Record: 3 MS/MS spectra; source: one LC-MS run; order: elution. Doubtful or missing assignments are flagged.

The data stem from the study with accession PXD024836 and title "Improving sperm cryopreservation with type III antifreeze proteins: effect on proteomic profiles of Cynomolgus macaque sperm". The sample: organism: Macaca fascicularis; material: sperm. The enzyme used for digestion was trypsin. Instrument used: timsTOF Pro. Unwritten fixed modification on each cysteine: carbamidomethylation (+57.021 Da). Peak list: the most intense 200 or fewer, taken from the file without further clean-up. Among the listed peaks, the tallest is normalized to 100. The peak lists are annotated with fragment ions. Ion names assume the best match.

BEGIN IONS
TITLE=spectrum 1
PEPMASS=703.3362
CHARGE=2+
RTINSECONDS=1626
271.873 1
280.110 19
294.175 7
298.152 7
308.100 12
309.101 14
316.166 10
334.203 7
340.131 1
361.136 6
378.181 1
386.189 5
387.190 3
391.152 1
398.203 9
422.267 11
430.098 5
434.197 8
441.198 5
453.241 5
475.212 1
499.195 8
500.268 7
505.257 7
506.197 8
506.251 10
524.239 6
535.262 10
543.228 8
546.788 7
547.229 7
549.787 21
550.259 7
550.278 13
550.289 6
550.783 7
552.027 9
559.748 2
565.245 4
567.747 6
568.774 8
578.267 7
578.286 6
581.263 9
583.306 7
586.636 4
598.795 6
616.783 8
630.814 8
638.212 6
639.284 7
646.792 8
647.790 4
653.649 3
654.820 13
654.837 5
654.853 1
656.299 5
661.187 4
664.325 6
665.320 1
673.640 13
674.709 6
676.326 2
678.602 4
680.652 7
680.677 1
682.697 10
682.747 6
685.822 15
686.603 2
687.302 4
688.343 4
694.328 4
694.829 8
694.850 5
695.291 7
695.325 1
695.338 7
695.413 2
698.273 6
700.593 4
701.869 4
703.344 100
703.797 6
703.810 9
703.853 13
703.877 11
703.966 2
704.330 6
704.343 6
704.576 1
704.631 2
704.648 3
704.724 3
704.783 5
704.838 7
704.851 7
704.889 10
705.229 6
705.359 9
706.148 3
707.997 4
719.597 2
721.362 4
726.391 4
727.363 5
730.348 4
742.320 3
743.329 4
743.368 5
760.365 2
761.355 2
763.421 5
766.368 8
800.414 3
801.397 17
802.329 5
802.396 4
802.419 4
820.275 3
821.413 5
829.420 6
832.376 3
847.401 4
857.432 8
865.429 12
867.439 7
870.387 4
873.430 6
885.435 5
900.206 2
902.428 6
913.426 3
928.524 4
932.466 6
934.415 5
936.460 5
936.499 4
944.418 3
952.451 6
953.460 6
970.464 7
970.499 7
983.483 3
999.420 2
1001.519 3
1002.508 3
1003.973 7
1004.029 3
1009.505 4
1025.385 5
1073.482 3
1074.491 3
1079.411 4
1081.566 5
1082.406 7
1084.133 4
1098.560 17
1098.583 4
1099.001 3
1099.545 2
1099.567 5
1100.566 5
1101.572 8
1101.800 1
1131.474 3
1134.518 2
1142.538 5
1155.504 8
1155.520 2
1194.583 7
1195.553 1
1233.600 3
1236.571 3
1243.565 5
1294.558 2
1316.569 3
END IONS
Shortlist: not identified

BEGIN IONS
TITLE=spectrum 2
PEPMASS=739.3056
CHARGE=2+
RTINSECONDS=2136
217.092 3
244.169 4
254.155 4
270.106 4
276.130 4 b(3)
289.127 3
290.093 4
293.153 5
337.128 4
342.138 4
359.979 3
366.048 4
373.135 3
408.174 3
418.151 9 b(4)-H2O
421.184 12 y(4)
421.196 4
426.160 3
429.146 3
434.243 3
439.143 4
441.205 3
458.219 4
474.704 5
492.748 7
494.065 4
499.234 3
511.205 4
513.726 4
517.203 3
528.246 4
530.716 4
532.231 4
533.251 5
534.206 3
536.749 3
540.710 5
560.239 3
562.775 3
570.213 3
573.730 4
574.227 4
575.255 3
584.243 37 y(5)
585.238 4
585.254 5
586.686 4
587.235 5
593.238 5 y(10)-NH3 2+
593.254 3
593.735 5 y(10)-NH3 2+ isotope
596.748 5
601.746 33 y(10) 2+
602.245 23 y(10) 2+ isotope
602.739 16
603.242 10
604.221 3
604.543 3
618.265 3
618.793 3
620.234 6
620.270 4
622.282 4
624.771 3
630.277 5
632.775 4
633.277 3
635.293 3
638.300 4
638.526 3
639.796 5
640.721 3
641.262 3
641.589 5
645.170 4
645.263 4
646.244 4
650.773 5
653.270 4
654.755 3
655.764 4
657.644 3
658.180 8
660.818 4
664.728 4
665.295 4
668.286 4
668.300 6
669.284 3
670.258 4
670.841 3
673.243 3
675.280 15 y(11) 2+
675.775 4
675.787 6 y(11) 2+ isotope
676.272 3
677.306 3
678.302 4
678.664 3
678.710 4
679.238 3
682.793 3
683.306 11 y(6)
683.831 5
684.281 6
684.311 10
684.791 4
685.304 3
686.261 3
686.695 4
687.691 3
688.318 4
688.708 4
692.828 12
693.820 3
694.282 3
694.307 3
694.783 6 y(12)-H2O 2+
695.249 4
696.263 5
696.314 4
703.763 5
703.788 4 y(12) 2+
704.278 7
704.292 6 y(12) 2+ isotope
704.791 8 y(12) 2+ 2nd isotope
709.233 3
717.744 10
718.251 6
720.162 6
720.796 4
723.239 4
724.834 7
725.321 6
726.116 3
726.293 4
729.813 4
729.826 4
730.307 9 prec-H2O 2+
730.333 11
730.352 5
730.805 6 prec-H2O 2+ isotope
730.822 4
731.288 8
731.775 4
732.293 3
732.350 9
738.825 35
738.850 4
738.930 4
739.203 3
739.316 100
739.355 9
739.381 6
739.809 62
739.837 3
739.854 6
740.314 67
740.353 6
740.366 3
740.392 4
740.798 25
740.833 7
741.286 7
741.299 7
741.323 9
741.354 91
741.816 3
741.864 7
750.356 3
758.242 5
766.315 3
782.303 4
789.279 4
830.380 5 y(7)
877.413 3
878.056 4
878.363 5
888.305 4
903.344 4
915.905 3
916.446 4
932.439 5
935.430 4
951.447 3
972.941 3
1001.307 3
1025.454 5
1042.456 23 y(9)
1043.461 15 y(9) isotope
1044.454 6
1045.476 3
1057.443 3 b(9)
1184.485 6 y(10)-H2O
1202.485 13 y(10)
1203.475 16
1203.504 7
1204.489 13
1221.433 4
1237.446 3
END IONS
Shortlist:
1. AGFCET[-18.0106]FVYGGCK [low, 60%]
2. AGFCE[-18.0106]TFVYGGCK [very low, 30%]

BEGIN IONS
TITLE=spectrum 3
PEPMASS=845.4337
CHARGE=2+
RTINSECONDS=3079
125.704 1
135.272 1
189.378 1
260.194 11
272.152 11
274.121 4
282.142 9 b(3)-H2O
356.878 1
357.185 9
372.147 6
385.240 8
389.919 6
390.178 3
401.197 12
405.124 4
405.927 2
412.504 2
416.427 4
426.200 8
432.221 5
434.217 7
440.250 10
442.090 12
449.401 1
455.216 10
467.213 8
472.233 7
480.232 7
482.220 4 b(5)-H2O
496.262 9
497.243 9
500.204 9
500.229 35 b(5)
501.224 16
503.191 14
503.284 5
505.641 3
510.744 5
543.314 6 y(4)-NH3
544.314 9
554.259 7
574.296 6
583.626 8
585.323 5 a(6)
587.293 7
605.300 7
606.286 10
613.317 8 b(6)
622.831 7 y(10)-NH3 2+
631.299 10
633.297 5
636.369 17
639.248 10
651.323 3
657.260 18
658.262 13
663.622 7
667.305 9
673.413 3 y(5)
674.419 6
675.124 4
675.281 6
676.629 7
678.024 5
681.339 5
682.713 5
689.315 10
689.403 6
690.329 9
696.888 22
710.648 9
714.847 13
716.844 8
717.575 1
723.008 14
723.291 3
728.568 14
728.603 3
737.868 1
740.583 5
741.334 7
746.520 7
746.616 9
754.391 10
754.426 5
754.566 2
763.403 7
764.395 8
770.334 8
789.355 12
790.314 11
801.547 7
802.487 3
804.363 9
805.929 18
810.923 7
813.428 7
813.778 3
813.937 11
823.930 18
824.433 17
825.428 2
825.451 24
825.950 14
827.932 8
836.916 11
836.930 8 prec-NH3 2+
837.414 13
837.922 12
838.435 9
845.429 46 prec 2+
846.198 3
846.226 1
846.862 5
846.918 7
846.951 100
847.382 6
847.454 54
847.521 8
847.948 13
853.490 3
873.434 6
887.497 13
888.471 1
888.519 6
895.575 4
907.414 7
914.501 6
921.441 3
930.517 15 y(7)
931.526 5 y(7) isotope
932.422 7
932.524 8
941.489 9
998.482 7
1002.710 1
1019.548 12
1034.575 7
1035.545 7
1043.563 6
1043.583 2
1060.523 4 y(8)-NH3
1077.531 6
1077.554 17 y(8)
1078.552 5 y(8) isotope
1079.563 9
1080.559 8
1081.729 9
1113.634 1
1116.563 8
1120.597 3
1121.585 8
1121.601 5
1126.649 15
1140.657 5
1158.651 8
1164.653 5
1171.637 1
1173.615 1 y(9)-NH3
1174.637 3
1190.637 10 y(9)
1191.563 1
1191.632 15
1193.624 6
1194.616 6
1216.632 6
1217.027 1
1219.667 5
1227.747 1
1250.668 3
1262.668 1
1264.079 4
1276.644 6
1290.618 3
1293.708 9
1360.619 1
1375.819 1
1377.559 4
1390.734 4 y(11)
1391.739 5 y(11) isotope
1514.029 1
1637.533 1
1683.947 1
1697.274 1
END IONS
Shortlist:
1. AEVEAIM[+15.9949]EQLKELK[+43.0058] [very low, 20%]
2. AEVEAIM[+15.9949]EQLK[+43.0058]ELK [very low, 15%]